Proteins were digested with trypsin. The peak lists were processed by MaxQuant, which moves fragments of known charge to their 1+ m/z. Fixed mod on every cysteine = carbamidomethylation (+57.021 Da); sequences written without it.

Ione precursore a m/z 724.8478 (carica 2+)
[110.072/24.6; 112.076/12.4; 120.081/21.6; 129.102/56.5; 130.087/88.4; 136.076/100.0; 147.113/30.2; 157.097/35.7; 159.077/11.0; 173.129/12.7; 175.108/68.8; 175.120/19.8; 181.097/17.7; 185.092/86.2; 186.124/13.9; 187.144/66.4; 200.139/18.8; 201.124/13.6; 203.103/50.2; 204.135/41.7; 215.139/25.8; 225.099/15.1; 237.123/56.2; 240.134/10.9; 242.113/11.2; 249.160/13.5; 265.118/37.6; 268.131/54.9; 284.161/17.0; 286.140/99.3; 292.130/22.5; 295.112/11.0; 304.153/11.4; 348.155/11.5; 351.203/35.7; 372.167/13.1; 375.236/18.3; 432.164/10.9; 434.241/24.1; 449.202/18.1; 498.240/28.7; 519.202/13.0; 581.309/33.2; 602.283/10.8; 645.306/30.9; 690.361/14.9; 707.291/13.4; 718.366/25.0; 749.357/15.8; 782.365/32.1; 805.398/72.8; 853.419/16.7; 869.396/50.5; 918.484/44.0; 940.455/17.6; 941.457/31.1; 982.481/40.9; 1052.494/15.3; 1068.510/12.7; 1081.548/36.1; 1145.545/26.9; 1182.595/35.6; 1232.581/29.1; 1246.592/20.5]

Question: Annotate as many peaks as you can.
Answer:
147.113: y1+ +K
204.135: y2+ +G
351.203: y3+ +F
498.240: y4+ +M(+15.99)
645.306: y5+ +F
782.365: y6+ +H
869.396: y7+ +S
982.481: y8+ +L
1145.545: y9+ +Y
1246.592: y10+ +T
203.103: b2+ +TT
304.153: b3+ +T
129.102: y1-H2O+
130.087: y1-NH3+
186.124: y2-H2O+
434.241: y4-CH4SO+
581.309: y5-CH4SO+
718.366: y6-CH4SO+
805.398: y7-CH4SO+
918.484: y8-CH4SO+
1081.548: y9-CH4SO+
1182.595: y10-CH4SO+
185.092: b2-H2O+
286.140: b3-H2O+
449.202: b4-H2O+
175.108: a2+
173.129: int(LS-CO)
201.124: int(LS)
225.099: int(SH)
237.123: int(TY-CO)
265.118: int(TY)
295.112: int(FM(+15.99))
372.167: int(SHF)
519.202: int(SHFM(+15.99))
110.072: H immonium
120.081: F immonium
136.076: Y immonium

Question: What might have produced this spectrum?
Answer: TTTYLSHFM(+15.99)FGK
Est. probability: 99%

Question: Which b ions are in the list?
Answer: b2 and b3.